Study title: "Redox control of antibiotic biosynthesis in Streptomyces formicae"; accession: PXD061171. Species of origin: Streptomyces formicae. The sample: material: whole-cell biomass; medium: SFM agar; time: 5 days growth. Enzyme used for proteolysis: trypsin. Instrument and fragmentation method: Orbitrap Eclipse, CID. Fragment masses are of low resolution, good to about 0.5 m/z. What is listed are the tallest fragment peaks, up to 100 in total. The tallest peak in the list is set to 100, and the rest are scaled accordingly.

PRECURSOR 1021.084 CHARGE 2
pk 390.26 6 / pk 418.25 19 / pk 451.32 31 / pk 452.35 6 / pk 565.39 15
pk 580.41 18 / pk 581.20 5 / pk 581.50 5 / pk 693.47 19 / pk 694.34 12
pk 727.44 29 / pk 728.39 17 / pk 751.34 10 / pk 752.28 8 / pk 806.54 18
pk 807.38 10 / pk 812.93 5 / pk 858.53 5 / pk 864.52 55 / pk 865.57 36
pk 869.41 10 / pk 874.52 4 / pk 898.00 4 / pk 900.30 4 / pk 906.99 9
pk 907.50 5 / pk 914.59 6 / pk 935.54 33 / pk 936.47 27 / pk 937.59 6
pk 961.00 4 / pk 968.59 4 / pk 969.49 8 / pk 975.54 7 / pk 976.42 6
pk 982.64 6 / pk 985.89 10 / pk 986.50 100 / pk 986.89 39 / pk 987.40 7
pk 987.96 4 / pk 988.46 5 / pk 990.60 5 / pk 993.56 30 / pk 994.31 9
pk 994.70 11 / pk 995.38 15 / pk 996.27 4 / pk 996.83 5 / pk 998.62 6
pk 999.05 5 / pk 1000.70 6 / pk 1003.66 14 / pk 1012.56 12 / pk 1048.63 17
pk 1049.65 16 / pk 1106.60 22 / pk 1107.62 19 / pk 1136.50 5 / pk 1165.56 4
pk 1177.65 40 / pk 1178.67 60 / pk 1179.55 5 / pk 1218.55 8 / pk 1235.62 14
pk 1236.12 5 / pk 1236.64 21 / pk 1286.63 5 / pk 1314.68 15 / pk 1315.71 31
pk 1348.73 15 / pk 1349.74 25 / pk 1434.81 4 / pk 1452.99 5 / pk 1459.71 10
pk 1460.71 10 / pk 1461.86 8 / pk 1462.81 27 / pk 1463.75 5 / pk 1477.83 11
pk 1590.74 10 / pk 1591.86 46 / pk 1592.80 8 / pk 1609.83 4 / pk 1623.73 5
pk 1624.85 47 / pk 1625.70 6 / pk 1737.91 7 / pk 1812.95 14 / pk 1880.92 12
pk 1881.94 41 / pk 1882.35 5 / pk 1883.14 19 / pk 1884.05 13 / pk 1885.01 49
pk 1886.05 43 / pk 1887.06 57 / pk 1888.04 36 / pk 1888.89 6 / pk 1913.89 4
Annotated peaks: 451.32 = y1 +K[TMTpro]; 580.41 = y2 +E; 727.44 = y3 +F; 864.52 = y4 +H; 993.56 = y5 +E; 1106.60 = y6 +L; 1235.62 = y7 +E; 1348.73 = y8 +L; 1623.73 = y10 +FQ; 418.25 = b1 +[TMTpro]-L; 565.39 = b2 +F; 693.47 = b3 +Q; 806.54 = b4 +L; 935.54 = b5 +E; 1048.63 = b6 +L; 1177.65 = b7 +E; 1314.68 = b8 +H; 1590.74 = b10 +FE; 975.54 = y5-H2O; 1218.55 = y7-NH3; 1459.71 = y9-NH3; 390.26 = a1; 907.50 = a5; 452.35 = y1 13C; 728.39 = y3 13C; 807.38 = b4 13C; 865.57 = y4 13C; 1107.62 = y6 13C; 1460.71 = y9-NH3 13C
Best match: [TMTpro]-LFQLELEHFEK[TMTpro] [confident]
Modifications: a TMTpro tag on the N-terminus and a TMTpro tag on K11; Theoretical neutral mass: 2040.1541 Da; Matched intensity: 34%; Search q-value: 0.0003; Source protein: Proteasome subunit beta (prcB, A0ABY3WNF0); Protein positions: 111-121; Taxon: Streptomyces formicae; Measured neutral mass: 2040.153 Da; Order not shown by the fragments: none